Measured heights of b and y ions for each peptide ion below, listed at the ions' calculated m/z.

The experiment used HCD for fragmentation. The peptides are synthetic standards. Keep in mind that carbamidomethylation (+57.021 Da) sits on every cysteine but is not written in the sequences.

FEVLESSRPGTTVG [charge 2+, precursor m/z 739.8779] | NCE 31
175.11: 4 = y2
276.16: 1 = y3
277.12: 100 = b2
376.19: 39 = b3
489.27: 4 = b4
531.28: 14 = y6
552.29: 1 = y11 2+
618.31: 2 = b5
687.38: 5 = y7
774.41: 12 = y8
861.44: 36 = y9
948.48: 17 = b8
990.49: 42 = y10
1103.57: 35 = y11
1202.64: 18 = y12
1304.65: 2 = b12

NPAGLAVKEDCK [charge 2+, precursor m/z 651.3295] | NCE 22
147.11: 6 = y1
212.10: 22 = b2
283.14: 15 = b3
307.14: 100 = y2
340.16: 11 = b4
422.17: 10 = y3
453.25: 18 = b5
524.28: 15 = b6
545.78: 23 = y10 2+
551.21: 14 = y4
578.28: 4 = b11 2+
594.31: 41 = y11 2+
623.35: 17 = b7
679.31: 18 = y5
778.38: 17 = y6
849.41: 25 = y7
880.49: 5 = b9
962.50: 8 = y8
995.52: 77 = b10
1019.52: 26 = y9
1090.56: 7 = y10
1155.55: 5 = b11

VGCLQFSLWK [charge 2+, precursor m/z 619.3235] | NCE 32
147.11: 56 = y1
157.10: 20 = b2
317.13: 100 = b3
333.19: 54 = y2
430.21: 8 = b4
446.28: 11 = y3
533.31: 42 = y4
680.38: 72 = y5
808.44: 87 = y6
921.52: 81 = y7
1081.55: 25 = y8
1138.57: 57 = y9

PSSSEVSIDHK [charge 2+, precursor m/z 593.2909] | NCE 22
147.11: 13 = y1
185.09: 35 = b2
272.12: 6 = b3
284.17: 100 = y2
359.16: 5 = b4
399.20: 15 = y3
488.20: 26 = b5
501.25: 23 = y9 2+
512.28: 6 = y4
520.24: 5 = b10 2+
544.76: 23 = y10 2+
587.27: 40 = b6
599.31: 41 = y5
698.38: 26 = y6
827.43: 16 = y7
902.41: 77 = b9
914.46: 21 = y8
1001.49: 50 = y9
1039.47: 18 = b10
1088.52: 23 = y10

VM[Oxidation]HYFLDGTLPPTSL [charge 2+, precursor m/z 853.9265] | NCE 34
110.07: 5 = immonium H
132.10: 1 = y1
219.13: 4 = y2
384.17: 10 = b3
417.23: 19 = y4
514.29: 100 = y5
547.23: 10 = b4
694.30: 8 = b5
807.39: 6 = b6
922.41: 5 = b7
979.43: 3 = b8
1080.48: 5 = b9
1193.57: 3 = b10

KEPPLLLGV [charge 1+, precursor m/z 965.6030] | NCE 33
258.14: 2 = b2
355.20: 3 = b3
565.33: 6 = b5
611.41: 7 = y6
678.42: 13 = b6
708.47: 100 = y7
791.50: 12 = b7
848.52: 2 = b8

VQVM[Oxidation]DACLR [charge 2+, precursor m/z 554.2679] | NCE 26
175.12: 5 = y1
228.13: 71 = b2
288.20: 3 = y2
327.20: 15 = b3
391.17: 3 = y6 2+
440.70: 21 = y7 2+
448.23: 7 = y3
474.24: 4 = b4
504.73: 16 = y8 2+
519.27: 8 = y4
634.30: 21 = y5
781.33: 40 = y6
880.40: 100 = y7
1008.46: 2 = y8

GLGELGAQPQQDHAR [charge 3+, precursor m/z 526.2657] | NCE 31
171.11: 20 = b2
175.12: 3 = y1
228.13: 9 = b3
246.16: 4 = y2
357.18: 12 = b4
383.21: 11 = y3
426.21: 41 = y7 2+
470.26: 2 = b5
490.24: 4 = y8 2+
498.24: 7 = y4
525.76: 7 = y9 2+
554.27: 35 = y10 2+
610.81: 29 = y11 2+
626.30: 9 = y5
666.32: 1 = b13 2+
675.33: 2 = y12 2+
703.84: 29 = y13 2+
754.36: 5 = y6
851.41: 100 = y7
979.47: 7 = y8
1050.51: 3 = y9
1107.53: 5 = y10

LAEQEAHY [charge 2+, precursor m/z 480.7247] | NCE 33
182.08: 38 = y1
185.13: 69 = b2
314.17: 8 = b3
319.14: 100 = y2
390.18: 41 = y3
519.22: 28 = y4
647.28: 27 = y5
776.32: 77 = y6
847.36: 91 = y7

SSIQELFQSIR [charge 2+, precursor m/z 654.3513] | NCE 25
175.07: 8 = b2
175.12: 16 = y1
288.16: 13 = b3
288.20: 10 = y2
325.68: 1 = y5 2+
375.24: 41 = y3
416.21: 17 = b4
503.29: 44 = y4
510.78: 28 = y8 2+
545.26: 22 = b5
567.32: 29 = y9 2+
610.84: 2 = y10 2+
650.36: 98 = y5
658.34: 14 = b6
763.45: 70 = y6
805.41: 6 = b7
892.49: 100 = y7
933.47: 4 = b8
1020.55: 78 = y8
1133.63: 6 = y9

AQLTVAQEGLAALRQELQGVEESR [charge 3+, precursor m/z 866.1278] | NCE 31
175.12: 2 = y1
200.10: 54 = b2
262.15: 7 = y2
313.19: 11 = b3
391.19: 3 = y3
414.23: 7 = b4
513.30: 3 = b5
520.24: 1 = y4
584.34: 2 = b6
665.84: 2 = y11 2+
676.33: 3 = y6
722.38: 3 = y12 2+
757.90: 6 = y13 2+
793.42: 8 = y14 2+
804.38: 2 = y7
849.96: 4 = y15 2+
878.47: 30 = y16 2+
917.47: 3 = y8
942.99: 23 = y17 2+
1007.02: 35 = y18 2+
1042.54: 100 = y19 2+
1092.07: 41 = y20 2+
1142.60: 61 = y21 2+
1174.57: 2 = y10
1199.14: 47 = y22 2+